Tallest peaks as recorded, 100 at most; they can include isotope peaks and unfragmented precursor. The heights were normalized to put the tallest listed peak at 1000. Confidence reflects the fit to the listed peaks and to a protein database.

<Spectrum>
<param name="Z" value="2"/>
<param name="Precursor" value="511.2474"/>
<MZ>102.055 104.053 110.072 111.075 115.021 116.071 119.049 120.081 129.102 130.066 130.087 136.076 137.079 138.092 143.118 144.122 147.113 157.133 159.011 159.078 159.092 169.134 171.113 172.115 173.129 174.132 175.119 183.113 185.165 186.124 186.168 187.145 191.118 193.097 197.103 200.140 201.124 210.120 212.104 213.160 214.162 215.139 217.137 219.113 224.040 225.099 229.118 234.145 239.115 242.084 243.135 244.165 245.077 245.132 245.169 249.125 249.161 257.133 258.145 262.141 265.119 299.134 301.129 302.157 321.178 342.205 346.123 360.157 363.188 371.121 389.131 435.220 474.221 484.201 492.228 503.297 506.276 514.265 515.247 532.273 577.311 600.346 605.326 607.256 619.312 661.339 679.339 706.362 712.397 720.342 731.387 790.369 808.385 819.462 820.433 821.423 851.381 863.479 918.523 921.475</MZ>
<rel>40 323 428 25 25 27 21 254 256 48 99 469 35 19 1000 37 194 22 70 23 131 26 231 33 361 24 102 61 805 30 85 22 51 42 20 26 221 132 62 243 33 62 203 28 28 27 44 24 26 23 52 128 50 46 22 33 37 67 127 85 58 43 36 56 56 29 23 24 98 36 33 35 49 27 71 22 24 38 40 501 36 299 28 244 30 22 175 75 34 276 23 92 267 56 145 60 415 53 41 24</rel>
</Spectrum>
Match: GIMLDETDK
Probability correct: 0.99
Error: +0.5 ppm
Matched intensity: 32%
Cleavages seen: 7 of 8
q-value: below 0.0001
Protein's organism: Bacillus subtilis
Matched peaks: 143.118 is a(2), 851.381 is y(7), 104.053 is M immonium, 720.342 is y(6), 129.102 is y(1)-H2O, 607.256 is y(5), 171.113 is b(2), 147.113 is y(1), 130.087 is y(1)-NH3, 363.188 is y(3), 262.141 is y(2), 492.228 is y(4), 302.157 is b(3), 474.221 is y(4)-H2O, 102.055 is E immonium, 144.122 is a(2) isotope, 172.115 is b(2) isotope, 360.157 is int MLD, 346.123 is int DET

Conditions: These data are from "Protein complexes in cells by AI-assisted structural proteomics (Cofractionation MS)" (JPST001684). Organism of origin: Bacillus subtilis subsp. subtilis str. 168. Enzymatic digestion was performed using trypsin. The measurements were made on Q Exactive.